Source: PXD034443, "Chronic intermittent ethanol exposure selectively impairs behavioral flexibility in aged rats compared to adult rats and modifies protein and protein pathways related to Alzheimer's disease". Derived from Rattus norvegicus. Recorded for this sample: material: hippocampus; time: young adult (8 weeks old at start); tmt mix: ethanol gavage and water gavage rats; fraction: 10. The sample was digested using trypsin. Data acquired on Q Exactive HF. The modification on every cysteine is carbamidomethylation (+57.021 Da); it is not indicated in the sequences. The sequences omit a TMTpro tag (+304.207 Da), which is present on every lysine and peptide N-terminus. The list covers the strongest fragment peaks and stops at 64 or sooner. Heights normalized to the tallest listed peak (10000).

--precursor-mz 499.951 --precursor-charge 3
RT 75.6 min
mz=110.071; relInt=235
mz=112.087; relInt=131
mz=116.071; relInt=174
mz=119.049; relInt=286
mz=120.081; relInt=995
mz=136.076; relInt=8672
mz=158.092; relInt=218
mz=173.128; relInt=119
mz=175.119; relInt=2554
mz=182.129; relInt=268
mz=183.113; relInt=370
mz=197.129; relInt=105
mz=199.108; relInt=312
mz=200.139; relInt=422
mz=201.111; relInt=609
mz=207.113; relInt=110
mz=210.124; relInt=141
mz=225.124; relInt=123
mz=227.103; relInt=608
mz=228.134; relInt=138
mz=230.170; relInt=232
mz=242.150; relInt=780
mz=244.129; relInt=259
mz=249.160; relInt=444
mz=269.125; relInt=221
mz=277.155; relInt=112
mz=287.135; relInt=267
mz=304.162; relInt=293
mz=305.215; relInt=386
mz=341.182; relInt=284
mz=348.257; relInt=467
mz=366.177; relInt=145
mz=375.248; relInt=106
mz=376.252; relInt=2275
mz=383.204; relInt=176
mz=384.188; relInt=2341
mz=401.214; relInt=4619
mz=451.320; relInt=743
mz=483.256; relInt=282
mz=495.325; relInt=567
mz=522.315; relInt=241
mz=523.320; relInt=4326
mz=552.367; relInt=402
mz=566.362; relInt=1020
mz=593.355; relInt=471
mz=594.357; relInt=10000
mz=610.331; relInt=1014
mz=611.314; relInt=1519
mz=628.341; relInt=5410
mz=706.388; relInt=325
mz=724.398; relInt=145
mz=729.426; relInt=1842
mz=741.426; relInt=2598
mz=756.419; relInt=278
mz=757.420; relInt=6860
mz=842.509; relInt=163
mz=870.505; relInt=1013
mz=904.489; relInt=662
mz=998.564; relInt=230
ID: AFAYLQVPER
Reliability: secure, 99%
Mods: only the fixed ones
Calculated mass: 1496.8312 Da
Explained intensity: 92%
Cleavages seen: 9 of 9
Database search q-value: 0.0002
Precursor neutral mass: 1496.831 Da
Order taken from the database: none
What each peak is: 175.119 (y1 +R), 304.162 (y2 +E), 401.214 (y3 +P), 201.111 (y3^2+), 628.341 (y5 +QV), 741.426 (y6 +L), 904.489 (y7 +Y), 376.252 (b1 +A), 523.320 (b2 +F), 594.357 (b3 +A), 757.420 (b4 +Y), 870.505 (b5 +L), 998.564 (b6 +Q), 158.092 (y1-NH3), 287.135 (y2-NH3), 383.204 (y3-H2O), 384.188 (y3-NH3), 483.256 (y4-NH3), 610.331 (y5-H2O), 611.314 (y5-NH3), 724.398 (y6-NH3), 348.257 (a1), 495.325 (a2), 566.362 (a3), 729.426 (a4), 842.509 (a5), 197.129 (int(VP)), 199.108 (int(PE-CO)), 200.139 (int(QV-CO)), 227.103 (int(PE)), 228.134 (int(QV)), 242.150 (int(LQ)), 249.160 (int(YL-CO)), 277.155 (int(YL)), 112.087 (imm(R-NH3)), 120.081 (imm(F)), 136.076 (imm(Y)), 305.215 (whole tag)